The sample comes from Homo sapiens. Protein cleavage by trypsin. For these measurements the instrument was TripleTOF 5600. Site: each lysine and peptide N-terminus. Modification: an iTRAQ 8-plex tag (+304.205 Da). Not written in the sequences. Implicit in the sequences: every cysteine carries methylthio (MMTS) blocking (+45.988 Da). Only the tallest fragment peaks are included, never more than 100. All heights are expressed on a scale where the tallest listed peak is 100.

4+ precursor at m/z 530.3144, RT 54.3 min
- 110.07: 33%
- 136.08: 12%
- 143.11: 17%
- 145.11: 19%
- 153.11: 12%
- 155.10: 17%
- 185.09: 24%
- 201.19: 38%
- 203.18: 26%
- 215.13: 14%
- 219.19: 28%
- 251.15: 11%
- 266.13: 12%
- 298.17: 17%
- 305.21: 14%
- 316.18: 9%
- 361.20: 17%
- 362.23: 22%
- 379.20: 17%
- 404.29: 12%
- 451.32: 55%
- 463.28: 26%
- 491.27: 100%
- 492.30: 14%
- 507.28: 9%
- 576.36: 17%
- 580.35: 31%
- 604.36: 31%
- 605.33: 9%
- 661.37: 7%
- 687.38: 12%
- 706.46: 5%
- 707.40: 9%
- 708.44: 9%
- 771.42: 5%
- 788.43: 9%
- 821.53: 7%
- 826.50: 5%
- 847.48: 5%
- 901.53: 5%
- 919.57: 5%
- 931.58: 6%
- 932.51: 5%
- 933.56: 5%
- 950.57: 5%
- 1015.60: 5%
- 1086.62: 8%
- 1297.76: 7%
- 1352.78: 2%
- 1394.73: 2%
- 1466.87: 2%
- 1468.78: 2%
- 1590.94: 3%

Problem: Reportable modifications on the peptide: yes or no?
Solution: No, none.

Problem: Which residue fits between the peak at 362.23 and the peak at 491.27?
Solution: The gap equals 129.04 and corresponds to glutamate (E), which has a residue mass of 129.04.

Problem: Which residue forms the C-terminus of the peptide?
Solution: Lysine (K).

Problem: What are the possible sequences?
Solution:
  GELTTLIHQLQEK 0.99

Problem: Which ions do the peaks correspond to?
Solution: 110.07 = immonium H; 251.15 = int IH; 266.13 = int HQ; 362.23 = b1; 451.32 = y1; 463.28 = a2; 491.27 = b2; 576.36 = a3; 580.35 = y2; 604.36 = b3; 788.43 = b5-H2O; 901.53 = b6-H2O; 1086.62 = y6

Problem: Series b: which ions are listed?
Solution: b1, b2 and b3.

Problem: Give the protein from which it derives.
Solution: Kinectin (KTN1, Q86UP2), residues 325 to 337.

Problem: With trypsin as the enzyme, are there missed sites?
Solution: No site was missed.